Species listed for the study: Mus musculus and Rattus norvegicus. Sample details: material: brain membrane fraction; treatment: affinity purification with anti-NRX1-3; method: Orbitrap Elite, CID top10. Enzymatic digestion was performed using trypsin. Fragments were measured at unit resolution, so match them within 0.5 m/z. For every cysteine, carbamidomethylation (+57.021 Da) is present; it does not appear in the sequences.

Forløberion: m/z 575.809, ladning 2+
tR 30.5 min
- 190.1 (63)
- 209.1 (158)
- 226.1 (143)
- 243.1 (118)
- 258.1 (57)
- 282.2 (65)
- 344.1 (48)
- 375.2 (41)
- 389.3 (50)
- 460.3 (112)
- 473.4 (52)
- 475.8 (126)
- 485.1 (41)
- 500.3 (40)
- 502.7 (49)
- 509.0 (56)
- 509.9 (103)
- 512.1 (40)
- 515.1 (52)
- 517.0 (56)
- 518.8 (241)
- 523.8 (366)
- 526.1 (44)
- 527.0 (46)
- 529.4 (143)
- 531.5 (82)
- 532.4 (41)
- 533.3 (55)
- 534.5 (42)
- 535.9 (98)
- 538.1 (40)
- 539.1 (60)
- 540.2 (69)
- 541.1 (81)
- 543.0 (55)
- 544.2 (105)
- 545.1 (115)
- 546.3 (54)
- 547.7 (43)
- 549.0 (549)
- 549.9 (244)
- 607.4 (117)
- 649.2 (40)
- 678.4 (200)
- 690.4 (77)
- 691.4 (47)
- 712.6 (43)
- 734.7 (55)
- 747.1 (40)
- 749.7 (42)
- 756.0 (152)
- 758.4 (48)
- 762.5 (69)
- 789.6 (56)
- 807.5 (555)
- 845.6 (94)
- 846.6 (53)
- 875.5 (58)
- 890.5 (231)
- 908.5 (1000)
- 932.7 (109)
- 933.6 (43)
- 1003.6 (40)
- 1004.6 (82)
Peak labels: 389.3 -> y3; 460.3 -> y4; 607.4 -> y5; 678.4 -> y6; 807.5 -> y7; 908.5 -> y8; 518.8 -> y9 2+; 243.1 -> b2; 344.1 -> b3; 473.4 -> b4; 691.4 -> b6; 762.5 -> b7; 875.5 -> b8; 1004.6 -> b9; 258.1 -> y2-H2O; 890.5 -> y8-H2O; 509.9 -> y9-H2O 2+; 226.1 -> b2-NH3
Peptide call: NKTEAFALEK
Certainty: 99%
Chemical formula: C51H83N13O17 | Monoisotopic mass: 1149.6030 Da | Backbone bonds with an ion: 9 of 9 | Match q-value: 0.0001 | Measured neutral mass: 1149.603 Da